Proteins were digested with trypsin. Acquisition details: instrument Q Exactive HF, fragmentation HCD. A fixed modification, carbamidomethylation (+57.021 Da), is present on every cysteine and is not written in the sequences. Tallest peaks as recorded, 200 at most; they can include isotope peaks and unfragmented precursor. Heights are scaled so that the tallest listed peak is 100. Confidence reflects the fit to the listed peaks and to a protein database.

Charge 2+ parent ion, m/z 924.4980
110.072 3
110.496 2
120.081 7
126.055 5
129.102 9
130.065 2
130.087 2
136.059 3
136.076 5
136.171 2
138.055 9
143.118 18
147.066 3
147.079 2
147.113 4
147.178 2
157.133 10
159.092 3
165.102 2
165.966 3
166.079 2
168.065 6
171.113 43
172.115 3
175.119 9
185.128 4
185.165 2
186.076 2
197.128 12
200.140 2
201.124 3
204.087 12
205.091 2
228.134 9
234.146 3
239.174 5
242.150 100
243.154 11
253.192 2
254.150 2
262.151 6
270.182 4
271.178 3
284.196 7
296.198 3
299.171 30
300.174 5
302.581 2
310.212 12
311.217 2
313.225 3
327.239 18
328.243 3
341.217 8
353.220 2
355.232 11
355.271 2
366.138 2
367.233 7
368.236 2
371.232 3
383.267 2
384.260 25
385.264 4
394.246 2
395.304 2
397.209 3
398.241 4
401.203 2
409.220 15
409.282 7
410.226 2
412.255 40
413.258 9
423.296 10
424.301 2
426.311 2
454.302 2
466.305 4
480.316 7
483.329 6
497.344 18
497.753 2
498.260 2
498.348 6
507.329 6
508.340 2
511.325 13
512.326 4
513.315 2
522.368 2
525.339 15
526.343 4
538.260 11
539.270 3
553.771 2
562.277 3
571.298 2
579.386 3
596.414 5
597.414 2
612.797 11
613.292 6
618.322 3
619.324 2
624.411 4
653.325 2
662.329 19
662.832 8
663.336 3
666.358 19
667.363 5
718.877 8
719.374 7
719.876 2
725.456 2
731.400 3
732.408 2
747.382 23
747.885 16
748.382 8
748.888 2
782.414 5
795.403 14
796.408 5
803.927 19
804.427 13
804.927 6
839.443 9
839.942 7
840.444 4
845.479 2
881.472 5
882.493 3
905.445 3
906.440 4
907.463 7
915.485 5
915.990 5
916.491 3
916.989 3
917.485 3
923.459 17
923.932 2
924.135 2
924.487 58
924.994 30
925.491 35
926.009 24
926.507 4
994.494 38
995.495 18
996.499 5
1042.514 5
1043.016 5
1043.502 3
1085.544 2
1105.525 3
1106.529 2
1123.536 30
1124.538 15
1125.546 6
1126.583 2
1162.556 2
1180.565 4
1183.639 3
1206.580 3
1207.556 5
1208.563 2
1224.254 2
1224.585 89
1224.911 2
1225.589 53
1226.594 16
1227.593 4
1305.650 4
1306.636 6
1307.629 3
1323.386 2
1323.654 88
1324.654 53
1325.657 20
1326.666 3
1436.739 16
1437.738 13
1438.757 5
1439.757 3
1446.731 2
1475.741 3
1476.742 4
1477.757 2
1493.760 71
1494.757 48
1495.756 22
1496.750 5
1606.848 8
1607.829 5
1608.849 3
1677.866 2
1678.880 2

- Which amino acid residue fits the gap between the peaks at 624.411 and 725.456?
  Gap: 101.045 | Match: threonine (T) | Residue mass: 101.048

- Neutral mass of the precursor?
  From (m/z − 1.00728) × 2 we get 1846.981 Da.

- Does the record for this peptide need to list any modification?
  No, none to report.

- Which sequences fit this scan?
  GLAIGIVTEAQEKEFSR (0.99)

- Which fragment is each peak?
  120.08	immonium F
143.12	a2
157.13	int(LA-CO)
171.11	b2
172.12	b2 iso1
175.12	y1
185.13	int(LA)
201.12	int(VT)
242.15	b3
243.15	b3 iso1
262.15	y2
270.18	int(GIV)
284.20	int(IGI)
327.24	a4
328.24	a4 iso1
355.23	b4
371.23	int(GIVT)
383.27	int(IGIV)
384.26	a5
385.26	a5 iso1
394.25	b5-H2O
401.20	int(VTEA)
409.22	y3
410.23	y3 iso1
412.26	b5
413.26	b5 iso1
497.34	a6
497.75	y8 2+
498.35	a6 iso1
507.33	b6-H2O
525.34	b6
526.34	b6 iso1
538.26	y4
562.28	y9 2+
596.41	a7
597.41	a7 iso1
612.80	y10 2+
624.41	b7
653.33	y11-H2O 2+
662.33	y11 2+
662.83	y11 2+ iso1
663.34	y11 2+ iso2
666.36	y5
667.36	y5 iso1
718.88	y12 2+
719.37	y12 2+ iso1
719.88	y12 2+ iso2
725.46	b8
747.38	y13 2+
747.89	y13 2+ iso1
748.38	y13 2+ iso2
748.89	y13 2+ iso3
795.40	y6
796.41	y6 iso1
803.93	y14 2+
804.43	y14 2+ iso1
804.93	y14 2+ iso2
839.44	y15 2+
839.94	y15 2+ iso1
840.44	y15 2+ iso2
905.45	y7-H2O
915.49	prec-H2O 2+
915.99	prec-H2O 2+ iso1
916.49	prec-H2O 2+ iso2
916.99	prec-H2O 2+ iso3
994.49	y8
995.50	y8 iso1
996.50	y8 iso2
1105.53	y9-H2O
1106.53	y9-H2O iso1
1123.54	y9
1124.54	y9 iso1
1125.55	y9 iso2
1206.58	y10-H2O
1207.56	y10-NH3
1208.56	y10-NH3 iso1
1224.59	y10
1225.59	y10 iso1
1226.59	y10 iso2
1227.59	y10 iso3
1305.65	y11-H2O
1306.64	y11-NH3
1307.63	y11-NH3 iso1
1323.65	y11
1324.65	y11 iso1
1325.66	y11 iso2
1326.67	y11 iso3
1436.74	y12
1437.74	y12 iso1
1475.74	y13-H2O
1476.74	y13-NH3
1477.76	y13-NH3 iso1
1493.76	y13
1494.76	y13 iso1
1495.76	y13 iso2
1496.75	y13 iso3
1606.85	y14
1677.87	y15
1678.88	y15 iso1

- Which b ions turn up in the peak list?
  b2, b3, b4, b5, b6, b7 and b8.

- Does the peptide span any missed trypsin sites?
  1 missed, following K13.

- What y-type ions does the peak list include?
  y1, y2, y3, y4, y5, y6, y8, y9, y10, y11, y12, y13, y14 and y15.

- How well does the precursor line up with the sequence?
  With a calculated m/z of 924.4967, the error comes to +1.4 ppm.